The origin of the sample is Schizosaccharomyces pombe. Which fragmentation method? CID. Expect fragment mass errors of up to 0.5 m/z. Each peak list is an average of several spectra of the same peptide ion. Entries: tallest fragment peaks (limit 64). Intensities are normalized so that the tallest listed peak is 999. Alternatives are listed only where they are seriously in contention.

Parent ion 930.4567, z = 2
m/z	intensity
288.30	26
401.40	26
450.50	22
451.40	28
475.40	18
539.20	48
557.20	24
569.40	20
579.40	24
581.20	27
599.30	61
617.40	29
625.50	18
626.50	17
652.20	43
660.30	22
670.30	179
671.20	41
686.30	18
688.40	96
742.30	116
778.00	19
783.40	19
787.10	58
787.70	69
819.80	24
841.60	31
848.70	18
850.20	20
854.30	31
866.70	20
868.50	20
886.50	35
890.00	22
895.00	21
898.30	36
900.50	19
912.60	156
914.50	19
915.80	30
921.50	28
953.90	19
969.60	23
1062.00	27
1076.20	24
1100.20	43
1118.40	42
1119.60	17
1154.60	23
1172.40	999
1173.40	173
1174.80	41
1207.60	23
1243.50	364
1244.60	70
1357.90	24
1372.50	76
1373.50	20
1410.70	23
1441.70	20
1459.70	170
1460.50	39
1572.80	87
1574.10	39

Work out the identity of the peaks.
579.40 y5
742.30 y6 +Y
841.60 y7 +V
1172.40 y10 +PFS
1243.50 y11 +A
1372.50 y12 +E
1459.70 y13 +S
1572.80 y14 +L
787.10 y14++
617.40 b5
688.40 b6 +A
1118.40 b10
1410.70 b12 +YE
1154.60 y10-H2O
1441.70 y13-H2O
599.30 b5-H2O
670.30 b6-H2O
660.30 a6
921.50 precursor-H2O++
671.20 b6-H2O iso1
1119.60 b10 iso1
1173.40 y10 iso1
1244.60 y11 iso1
1373.50 y12 iso1
1460.50 y13 iso1

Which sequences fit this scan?
TWLSEAPFSVYETTTK (secure)

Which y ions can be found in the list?
y5, y6, y7, y10, y11, y12, y13 and y14.

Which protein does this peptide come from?
Mitochondrial import inner membrane translocase subunit tim44 (tim44, O60084), residues 311 to 326.

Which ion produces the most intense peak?
m/z 1172.40, ion y10, the last 10 residues (PFSVYETTTK), charge 1+.

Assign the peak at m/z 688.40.
m/z 688.40 is labelled b6, which refers to the first 6 residues (TWLSEA), charge 1+.